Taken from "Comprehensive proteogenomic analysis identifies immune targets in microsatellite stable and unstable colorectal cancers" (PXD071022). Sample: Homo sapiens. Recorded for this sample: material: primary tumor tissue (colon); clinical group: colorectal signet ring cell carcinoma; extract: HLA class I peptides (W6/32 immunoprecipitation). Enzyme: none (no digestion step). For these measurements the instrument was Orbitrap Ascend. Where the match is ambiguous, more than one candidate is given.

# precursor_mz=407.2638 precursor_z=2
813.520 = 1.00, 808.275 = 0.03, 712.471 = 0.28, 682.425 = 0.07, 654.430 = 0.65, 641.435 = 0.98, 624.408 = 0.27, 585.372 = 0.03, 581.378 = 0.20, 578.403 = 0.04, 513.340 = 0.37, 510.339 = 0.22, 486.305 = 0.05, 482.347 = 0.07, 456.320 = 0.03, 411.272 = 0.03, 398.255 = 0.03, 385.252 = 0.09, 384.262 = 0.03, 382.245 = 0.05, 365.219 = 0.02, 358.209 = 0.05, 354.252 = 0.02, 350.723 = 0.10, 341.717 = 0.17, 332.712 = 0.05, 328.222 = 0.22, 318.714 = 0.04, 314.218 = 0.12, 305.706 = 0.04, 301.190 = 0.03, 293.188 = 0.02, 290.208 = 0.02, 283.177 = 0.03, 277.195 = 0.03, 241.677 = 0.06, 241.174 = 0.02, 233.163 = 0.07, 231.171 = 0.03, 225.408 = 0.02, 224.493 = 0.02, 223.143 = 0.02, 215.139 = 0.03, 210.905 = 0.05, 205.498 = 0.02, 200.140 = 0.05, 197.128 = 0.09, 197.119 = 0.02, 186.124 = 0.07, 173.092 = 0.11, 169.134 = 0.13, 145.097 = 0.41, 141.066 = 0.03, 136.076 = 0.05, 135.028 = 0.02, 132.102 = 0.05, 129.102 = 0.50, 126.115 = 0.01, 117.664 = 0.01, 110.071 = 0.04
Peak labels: 132.102 y(1), 145.097 a(2), 169.134 internal PV-CO, 173.092 b(2), 186.124 internal KG, 197.128 internal PV, 200.140 internal AK, 231.171 y(2), 283.177 b(3)-H2O, 301.190 b(3), 314.218 internal KGK, 328.222 y(3), 332.712 b(7)-H2O 2+, 341.717 b(7) 2+, 358.209 b(4), 382.245 internal GKPV, 398.255 precursor-H2O 2+, 411.272 internal KGKP, 456.320 y(4), 486.305 b(5), 513.340 y(5), 624.408 y(6)-NH3, 641.435 y(6), 654.430 a(7), 682.425 b(7), 712.471 y(7), 813.520 precursor
Proposed peptides:
* TAKGKPVL	99%
Mods: none
Formula: C37H68N10O10
Monoisotopic mass: 812.5120 Da
Precursor error: +1.3 ppm
Explained intensity: 73%
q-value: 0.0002
Protein match: L-aminoadipate-semialdehyde dehydrogenase-phosphopantetheinyl transferase (AASDHPPT, Q9NRN7)